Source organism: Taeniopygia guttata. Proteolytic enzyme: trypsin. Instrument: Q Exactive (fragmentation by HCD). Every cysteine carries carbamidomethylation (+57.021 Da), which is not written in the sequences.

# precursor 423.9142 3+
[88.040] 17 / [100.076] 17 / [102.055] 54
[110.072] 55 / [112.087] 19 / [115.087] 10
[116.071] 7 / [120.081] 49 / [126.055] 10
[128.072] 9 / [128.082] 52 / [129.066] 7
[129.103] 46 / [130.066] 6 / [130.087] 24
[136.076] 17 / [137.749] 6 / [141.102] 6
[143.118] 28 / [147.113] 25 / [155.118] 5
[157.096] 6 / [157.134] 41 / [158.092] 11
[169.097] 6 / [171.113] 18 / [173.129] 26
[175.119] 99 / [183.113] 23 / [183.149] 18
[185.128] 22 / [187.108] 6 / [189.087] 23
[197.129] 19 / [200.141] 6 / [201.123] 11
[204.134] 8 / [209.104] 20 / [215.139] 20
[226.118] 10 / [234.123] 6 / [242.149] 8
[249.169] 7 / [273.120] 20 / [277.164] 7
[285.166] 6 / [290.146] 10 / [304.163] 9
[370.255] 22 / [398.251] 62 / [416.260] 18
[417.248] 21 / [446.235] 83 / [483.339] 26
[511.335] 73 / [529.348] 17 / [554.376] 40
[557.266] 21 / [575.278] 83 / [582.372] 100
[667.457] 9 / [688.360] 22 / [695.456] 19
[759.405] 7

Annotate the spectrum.
175.119 (y1) | 290.146 (y2) | 446.235 (y4) | 575.278 (y5) | 688.360 (y6) | 759.405 (y7) | 285.166 (b3) | 398.251 (b4) | 511.335 (b5) | 582.372 (b6) | 695.456 (b7) | 158.092 (y1-NH3) | 273.120 (y2-NH3) | 557.266 (y5-H2O) | 370.255 (a4) | 483.339 (a5) | 554.376 (a6) | 667.457 (a7) | 242.149 (int. GAL) | 88.040 (immonium D) | 102.055 (immonium E) | 112.087 (immonium R-NH3)

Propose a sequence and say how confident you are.
RGALIALEGVDR
Estimated confidence: 0.99
Next best: n/a

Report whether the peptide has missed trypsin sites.
Uncut after R1; total 1.

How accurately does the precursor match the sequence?
The calculated m/z comes out at 423.9140, for an error of +0.5 ppm.